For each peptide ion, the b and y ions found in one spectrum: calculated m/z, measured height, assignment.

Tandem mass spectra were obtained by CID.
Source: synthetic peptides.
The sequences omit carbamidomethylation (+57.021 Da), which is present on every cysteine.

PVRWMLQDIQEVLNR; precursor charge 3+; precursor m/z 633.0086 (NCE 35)
(197.128 10) b2+
(201.627 50) y3++
(251.161 20) y4++
(289.162 170) y2+
(335.678 10) b5++
(353.230 100) b3+
(379.711 100) y6++
(392.220 60) b6++
(402.246 480) y3+
(436.253 80) y7++
(456.250 280) b7++
(493.767 20) y8++
(501.314 490) y4+
(513.763 829) b8++
(539.309 40) b4+
(557.796 130) y9++
(570.305 759) b9++
(614.338 260) y10++
(630.357 20) y5+
(670.349 130) b5+
(679.858 20) y11++
(698.856 539) b11++
(748.390 430) b12++
(758.416 999) y6+
(772.898 70) y12++
(783.433 180) b6+
(804.932 130) b13++
(850.949 100) y13++
(861.953 70) b14++
(871.500 140) y7+
(900.483 20) y14++
(911.492 170) b7+
(986.527 180) y8+
(1026.519 210) b8+
(1114.585 10) y9+
(1139.603 160) b9+
(1267.662 20) b10+

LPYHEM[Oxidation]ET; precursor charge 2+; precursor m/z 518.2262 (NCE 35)
(211.144 30) b2+
(249.108 30) y2+
(374.207 20) b3+
(394.176 50) b6++
(396.144 50) y3+
(413.158 20) y6++
(458.697 999) b7++
(461.684 360) y7++
(511.266 60) b4+
(640.309 60) b5+
(662.245 30) y5+
(787.344 170) b6+
(825.308 90) y6+
(916.387 210) b7+
(922.361 120) y7+

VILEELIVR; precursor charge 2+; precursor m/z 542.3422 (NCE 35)
(175.119 40) y1+
(213.160 200) b2+
(274.187 110) y2+
(326.244 70) b3+
(387.271 140) y3+
(436.266 150) y7++
(455.286 70) b4+
(492.808 20) y8++
(500.355 80) y4+
(584.329 50) b5+
(629.398 160) y5+
(697.413 100) b6+
(758.441 270) y6+
(810.497 100) b7+
(871.525 999) y7+
(909.566 70) b8+
(984.609 10) y8+

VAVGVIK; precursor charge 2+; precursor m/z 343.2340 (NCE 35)
(147.113 30) y1+
(171.113 380) b2+
(258.181 20) y5++
(260.197 20) y2+
(270.181 50) b3+
(327.203 10) b4+
(416.287 180) y4+
(426.271 30) b5+
(515.355 999) y5+
(539.355 20) b6+
(586.392 240) y6+